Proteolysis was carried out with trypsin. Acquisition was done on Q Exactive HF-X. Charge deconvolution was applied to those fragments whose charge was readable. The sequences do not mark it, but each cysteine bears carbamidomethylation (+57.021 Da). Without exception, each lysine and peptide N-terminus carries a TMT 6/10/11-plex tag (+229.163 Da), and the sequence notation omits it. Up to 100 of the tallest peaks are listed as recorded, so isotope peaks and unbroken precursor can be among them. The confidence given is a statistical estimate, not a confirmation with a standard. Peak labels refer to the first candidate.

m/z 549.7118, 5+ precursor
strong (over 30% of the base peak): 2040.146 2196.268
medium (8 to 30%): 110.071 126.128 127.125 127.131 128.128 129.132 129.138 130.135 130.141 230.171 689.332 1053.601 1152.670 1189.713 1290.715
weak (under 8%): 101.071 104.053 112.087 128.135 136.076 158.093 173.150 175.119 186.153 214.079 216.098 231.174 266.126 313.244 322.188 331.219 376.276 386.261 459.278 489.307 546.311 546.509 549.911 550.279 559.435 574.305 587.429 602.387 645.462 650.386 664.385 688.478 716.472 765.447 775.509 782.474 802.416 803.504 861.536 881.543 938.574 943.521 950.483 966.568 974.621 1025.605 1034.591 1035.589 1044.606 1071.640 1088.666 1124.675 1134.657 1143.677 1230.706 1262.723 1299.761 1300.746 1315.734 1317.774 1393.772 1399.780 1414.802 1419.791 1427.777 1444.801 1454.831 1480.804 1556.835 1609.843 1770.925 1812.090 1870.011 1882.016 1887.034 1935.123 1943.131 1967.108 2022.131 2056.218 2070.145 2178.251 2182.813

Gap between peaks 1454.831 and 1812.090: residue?
Observed 357.259, residue mass 357.258, matched to lysine (K) with a TMT 6/10/11-plex tag.

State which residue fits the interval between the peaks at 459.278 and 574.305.
The observed gap, 115.027, agrees with the residue mass of aspartate (D), 115.027.

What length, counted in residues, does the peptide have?
Residue count: 17.

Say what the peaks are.
- y(1), 175.119
- y(3), 645.462
- y(5), 861.536
- y(6), 974.621
- y(7), 1088.666
- y(8), 1189.713
- y(9), 1317.774
- y(10), 1454.831
- y(11), 1812.090
- y(12), 1943.131
- y(13), 2056.218
- b(1), 331.219
- b(2), 459.278
- b(3), 574.305
- b(4), 689.332
- b(5), 802.416
- b(7), 1290.715
- b(8), 1427.777
- b(11), 1770.925
- y(1)-NH3, 158.093
- y(7)-NH3, 1071.640
- y(9)-H2O, 1299.761
- y(9)-NH3, 1300.746
- y(9)-H2O++, 650.386
- a(7), 1262.723
- a(8), 1399.780
- p-NH3^5, 546.311
- LMK internal, 602.387
- imm Q, 101.071
- imm M, 104.053
- imm H, 110.071
- imm R-NH3, 112.087
- tag ion, 230.171
- reporter ion, 126.128
- reporter ion, 127.125
- reporter ion, 127.131
- reporter ion, 128.128
- reporter ion, 128.135
- reporter ion, 129.132
- reporter ion, 129.138
- reporter ion, 130.135
- reporter ion, 130.141
- tag ion isotope, 231.174
- p-NH3^5 isotope, 546.509

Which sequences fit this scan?
TQDDLMKHQTNISELKR
Confidence: 0.99

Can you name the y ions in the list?
y1, y3, y5, y6, y7, y8, y9, y10, y11, y12 and y13.

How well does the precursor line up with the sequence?
With a calculated m/z of 549.7125, the error comes to -1.2 ppm.

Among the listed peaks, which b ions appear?
b1, b2, b3, b4, b5, b7, b8 and b11.